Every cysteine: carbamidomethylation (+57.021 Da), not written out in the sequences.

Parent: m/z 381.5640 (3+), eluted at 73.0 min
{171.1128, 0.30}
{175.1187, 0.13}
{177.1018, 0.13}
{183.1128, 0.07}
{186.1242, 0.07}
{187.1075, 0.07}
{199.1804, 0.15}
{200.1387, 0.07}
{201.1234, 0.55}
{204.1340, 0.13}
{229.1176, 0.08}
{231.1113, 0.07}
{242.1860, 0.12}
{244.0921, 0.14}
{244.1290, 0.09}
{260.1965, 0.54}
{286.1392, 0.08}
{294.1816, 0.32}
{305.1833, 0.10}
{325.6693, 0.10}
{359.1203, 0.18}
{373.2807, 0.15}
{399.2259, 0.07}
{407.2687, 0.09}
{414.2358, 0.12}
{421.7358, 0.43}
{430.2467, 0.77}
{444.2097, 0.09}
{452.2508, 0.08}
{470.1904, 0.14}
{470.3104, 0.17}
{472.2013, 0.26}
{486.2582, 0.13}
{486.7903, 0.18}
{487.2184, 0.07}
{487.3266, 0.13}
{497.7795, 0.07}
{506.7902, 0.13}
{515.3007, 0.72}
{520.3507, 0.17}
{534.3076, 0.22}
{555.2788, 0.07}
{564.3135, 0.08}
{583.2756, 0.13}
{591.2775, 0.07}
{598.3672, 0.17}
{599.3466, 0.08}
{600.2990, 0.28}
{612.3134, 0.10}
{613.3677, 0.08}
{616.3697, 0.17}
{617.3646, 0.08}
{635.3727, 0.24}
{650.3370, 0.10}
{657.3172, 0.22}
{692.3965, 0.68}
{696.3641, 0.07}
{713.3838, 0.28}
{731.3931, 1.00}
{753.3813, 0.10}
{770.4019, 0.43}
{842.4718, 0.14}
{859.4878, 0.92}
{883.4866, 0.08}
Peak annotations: 731.3931 is y6, 859.4878 is y7, 430.2467 is y7^2, 515.3007 is y9^2, 260.1965 is y2, 770.4019 is b7, 421.7358 is y7-17^2, 171.1128 is b2, 713.3838 is y6-18, 472.2013 is int. DENL, 359.1203 is int. DEN, 486.7903 is y8^2, 616.3697 is y5, 373.2807 is y3, 244.0921 is int. EN, 506.7902 is y9-17^2, 486.2582 is int. IKDE, 487.3266 is y4, 242.1860 is y2-18, 414.2358 is int. GIKD, 753.3813 is b7-17, 244.1290 is int. KD, 883.4866 is b8
Leading candidate: LGIKDENLIK
How sure: 99%
Modifications: none
Chemical formula: C51H91N13O16
Theoretical neutral mass: 1141.6707 Da
Intensity explained: 55%
Backbone bonds with an ion: 8 of 9
Protein: Leucine--tRNA ligase subunit beta (leuS', O67646)
Residues: 25-34
Organism: Aquifex aeolicus
Precursor neutral mass: 1141.670 Da
Order not fixed by the main ion series: I9-K10

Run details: organism=Aquifex aeolicus. Sample details: strain: VF5; material: cells; medium: SME mineral medium with thiosulfate under H2/CO2; time: late exponential phase; extract: total protein extract (5% SDS), S-Trap digestion. Digestion enzyme: trypsin. Precursors were fragmented using HCD; instrument: Q Exactive.